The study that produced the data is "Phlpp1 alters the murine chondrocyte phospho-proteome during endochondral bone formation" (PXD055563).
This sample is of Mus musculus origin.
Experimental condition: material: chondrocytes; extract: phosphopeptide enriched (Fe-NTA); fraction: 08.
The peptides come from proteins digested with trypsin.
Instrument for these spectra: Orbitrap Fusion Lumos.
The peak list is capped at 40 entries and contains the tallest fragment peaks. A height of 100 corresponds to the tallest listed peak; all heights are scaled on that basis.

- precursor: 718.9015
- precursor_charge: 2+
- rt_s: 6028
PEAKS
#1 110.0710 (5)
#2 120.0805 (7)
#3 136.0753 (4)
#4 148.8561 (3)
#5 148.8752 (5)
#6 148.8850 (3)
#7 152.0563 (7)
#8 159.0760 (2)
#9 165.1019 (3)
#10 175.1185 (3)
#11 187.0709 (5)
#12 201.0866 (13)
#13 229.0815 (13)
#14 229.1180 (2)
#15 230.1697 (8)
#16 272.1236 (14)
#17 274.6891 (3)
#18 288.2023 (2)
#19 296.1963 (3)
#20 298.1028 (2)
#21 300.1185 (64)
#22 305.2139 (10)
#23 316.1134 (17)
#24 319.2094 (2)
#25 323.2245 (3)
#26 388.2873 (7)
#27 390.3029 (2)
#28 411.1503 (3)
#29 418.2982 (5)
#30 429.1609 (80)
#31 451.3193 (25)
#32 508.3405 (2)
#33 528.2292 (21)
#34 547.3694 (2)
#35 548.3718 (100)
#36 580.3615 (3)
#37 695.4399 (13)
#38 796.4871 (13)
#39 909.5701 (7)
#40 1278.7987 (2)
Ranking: {"(+42.01)-ADAEVITFPK(+304.21)": "firm, 99%"}
Chemical formula: C60[13C]7H106N12[15N]2O20 | Precursor mass error: +0.1 ppm | Bonds covered: 8 of 9 | Protein: H/ACA ribonucleoprotein complex subunit DKC1 (Dkc1, Q9ESX5) | Protein's organism: Mus musculus | Order not shown by the fragments: A1-D2
Fragment assignments: {"451.32": "y1 +K(+304.21)", "548.37": "y2 +P", "695.44": "y3 +F", "796.49": "y4 +T", "909.57": "y5 +I", "229.08": "b2 +(+42.01)-AD", "300.12": "b3 +A", "429.16": "b4 +E", "528.23": "b5 +V", "411.15": "b4-H2O", "201.09": "a2", "272.12": "a3", "159.08": "int DA-CO", "187.07": "int DA", "229.12": "int EV", "298.10": "int DAE-H2O", "316.11": "int DAE", "120.08": "imm F", "305.21": "whole tag"}